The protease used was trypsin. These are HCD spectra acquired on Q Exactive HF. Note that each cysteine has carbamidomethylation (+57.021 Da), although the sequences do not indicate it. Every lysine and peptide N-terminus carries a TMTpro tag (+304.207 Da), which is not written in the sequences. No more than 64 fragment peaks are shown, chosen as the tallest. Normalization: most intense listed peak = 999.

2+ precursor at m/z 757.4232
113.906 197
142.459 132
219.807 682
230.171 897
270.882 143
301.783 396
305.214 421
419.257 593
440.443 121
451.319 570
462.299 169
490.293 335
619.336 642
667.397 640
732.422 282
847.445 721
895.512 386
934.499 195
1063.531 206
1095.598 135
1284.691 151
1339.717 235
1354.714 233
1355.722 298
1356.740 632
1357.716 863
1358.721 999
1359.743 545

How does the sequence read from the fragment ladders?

The neutral mass is 1512.832 Da for the 2+ precursor at m/z 757.4232.

Series: y; read from: C-terminus; start: water plus a proton (19.018):
y1 451.319: +432.301 = K(+304.21)
y3 667.397: +216.078 = possibly D + T, or E + S (order not shown)
y5 895.512: +228.115 = possibly D + L/I, or E + V (order not shown)
y7 1095.598: +200.086 = possibly A + E (order not shown)
Subtract the last y ion from the whole peptide (MH+): 418.24 = N with the terminal +304.21

The b ladder begins at 1.007 (a proton) and is read from the N-terminus:
b1 419.257: +418.250 = N with the terminal +304.21
b2 490.293: +71.036 = A
b3 619.336: +129.043 = E
b4 732.422: +113.086 = L/I
b5 847.445: +115.023 = D
b7 1063.531: +216.086 = possibly D + T, or E + S (order not shown)
Step from the final b ion to the whole peptide (MH+ - H2O): 432.30 = K(+304.21)

Sequence with mass gaps: NAELD{216.086}K. Any L could be I.

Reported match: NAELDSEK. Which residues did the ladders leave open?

The gap of 216.086 is SE, calculated 216.075.
The whole peptide comes to 1512.828 Da, against 1512.832 measured.

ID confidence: 99%
Assignments: 305.214 = whole tag, 419.257 = b1, 451.319 = y1, 462.299 = a2, 490.293 = b2, 619.336 = b3, 667.397 = y3, 732.422 = b4, 847.445 = b5, 895.512 = y5, 1063.531 = b7, 1095.598 = y7